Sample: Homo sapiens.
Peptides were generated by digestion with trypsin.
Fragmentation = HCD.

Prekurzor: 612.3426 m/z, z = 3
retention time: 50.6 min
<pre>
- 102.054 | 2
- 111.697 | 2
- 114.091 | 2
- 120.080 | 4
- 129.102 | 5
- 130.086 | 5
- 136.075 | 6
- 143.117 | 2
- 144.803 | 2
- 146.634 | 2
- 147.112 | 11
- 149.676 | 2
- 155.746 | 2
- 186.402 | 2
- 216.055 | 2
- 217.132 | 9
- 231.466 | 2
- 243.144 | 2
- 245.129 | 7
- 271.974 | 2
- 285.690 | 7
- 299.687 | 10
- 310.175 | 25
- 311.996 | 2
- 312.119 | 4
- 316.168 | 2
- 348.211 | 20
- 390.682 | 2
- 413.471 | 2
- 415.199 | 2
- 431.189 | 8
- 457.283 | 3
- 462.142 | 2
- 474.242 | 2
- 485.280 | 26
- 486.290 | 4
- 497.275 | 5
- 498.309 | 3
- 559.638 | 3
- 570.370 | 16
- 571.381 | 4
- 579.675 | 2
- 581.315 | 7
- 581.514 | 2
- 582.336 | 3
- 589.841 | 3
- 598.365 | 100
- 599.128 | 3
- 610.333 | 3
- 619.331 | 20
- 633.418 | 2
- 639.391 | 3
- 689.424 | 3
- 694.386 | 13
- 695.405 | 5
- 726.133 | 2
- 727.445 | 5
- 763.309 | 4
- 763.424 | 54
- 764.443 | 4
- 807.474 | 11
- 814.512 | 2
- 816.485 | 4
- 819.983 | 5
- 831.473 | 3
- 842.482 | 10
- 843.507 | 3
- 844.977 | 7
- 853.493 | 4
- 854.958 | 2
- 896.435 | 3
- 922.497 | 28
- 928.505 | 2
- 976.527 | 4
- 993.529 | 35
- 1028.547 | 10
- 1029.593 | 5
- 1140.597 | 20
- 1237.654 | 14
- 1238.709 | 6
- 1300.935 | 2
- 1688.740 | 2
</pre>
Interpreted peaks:
147.112,y1
310.175,y2
694.386,y5
807.474,y6
922.497,y7
993.529,y8
497.275,y8++
1140.597,y9
1237.654,y10
619.331,y10++
485.280,b5
243.144,b5++
598.365,b6
299.687,b6++
348.211,b7++
842.482,b8
1028.547,b10
763.424,b14++
129.102,y1-H2O
130.086,y1-NH3
610.333,y10-H2O++
457.283,a5
570.370,a6
217.132,int PF-CO
245.129,int PF
431.189,int PFAD
120.080,imm(F)
136.075,imm(Y)
ID: GRLSALPFADILRDYK
Estimated confidence: 99%
Elemental formula: C84H135N23O23
Precursor error: -2.3 ppm
Bonds covered: 9 of 15
Organism: Homo sapiens
Residues the ladder does not order: G1-A5, L12-D14